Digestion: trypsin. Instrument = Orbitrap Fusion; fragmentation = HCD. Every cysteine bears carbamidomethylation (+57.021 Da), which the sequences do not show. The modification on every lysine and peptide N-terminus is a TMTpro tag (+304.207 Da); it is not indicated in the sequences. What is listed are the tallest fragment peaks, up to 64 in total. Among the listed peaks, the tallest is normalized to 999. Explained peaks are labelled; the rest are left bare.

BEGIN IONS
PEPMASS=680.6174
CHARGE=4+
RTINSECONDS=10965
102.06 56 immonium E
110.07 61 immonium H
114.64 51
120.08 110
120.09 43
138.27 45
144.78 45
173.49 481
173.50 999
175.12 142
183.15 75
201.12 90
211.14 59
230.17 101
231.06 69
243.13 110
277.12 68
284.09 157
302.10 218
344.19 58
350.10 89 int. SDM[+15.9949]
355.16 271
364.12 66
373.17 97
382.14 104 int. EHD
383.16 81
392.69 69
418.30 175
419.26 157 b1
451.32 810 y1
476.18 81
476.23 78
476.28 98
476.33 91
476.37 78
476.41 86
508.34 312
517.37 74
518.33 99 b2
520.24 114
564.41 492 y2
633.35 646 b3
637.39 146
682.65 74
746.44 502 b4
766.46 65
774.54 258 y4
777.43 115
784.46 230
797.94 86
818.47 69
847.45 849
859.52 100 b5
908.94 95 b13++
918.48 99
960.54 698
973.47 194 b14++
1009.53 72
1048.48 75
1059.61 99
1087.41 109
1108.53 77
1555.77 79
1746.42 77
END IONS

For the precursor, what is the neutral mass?
2718.440 Da, found by subtracting 1.00728 from the m/z and multiplying the difference by 4.

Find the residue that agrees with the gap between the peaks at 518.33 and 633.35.
The two peaks differ by 115.02; this matches aspartate (D), residue mass 115.03.

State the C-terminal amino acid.
It is lysine (K).

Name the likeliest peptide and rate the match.
NVDLLSDM[+15.9949]VQEHDEPILK [very high]

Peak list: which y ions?
y1, y2 and y4.

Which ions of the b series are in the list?
b1, b2, b3, b4, b5, b13 and b14.

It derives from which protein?
Nucleosome assembly protein 1-like 1 (Nap1l1, P28656), residues 177 to 194.